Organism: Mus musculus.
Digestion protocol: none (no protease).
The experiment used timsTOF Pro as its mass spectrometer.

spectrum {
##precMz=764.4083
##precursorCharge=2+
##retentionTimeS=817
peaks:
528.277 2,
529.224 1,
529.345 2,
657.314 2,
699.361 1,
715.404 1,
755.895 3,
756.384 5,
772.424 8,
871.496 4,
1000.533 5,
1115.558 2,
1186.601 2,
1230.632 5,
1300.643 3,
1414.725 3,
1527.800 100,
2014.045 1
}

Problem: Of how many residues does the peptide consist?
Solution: 15 residues long.

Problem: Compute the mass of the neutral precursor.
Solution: 1526.802 Da [(m/z − 1.00728) × 2].

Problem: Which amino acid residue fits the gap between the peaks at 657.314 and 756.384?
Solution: The observed gap, 99.070, agrees with the residue mass of valine (V), 99.068.

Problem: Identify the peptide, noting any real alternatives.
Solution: KVNADEVGGEALGRL, probability 0.99

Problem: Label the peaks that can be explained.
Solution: 528.277 -> b5, 529.345 -> y5, 657.314 -> b6, 715.404 -> y7, 755.895 -> p-NH3(2+), 756.384 -> b7, 772.424 -> y8, 871.496 -> y9, 1000.533 -> y10, 1115.558 -> y11, 1186.601 -> y12, 1300.643 -> y13, 1527.800 -> p

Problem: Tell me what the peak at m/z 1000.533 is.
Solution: That peak, m/z 1000.533, is y10: the last 10 residues (EVGGEALGRL), charge 1+.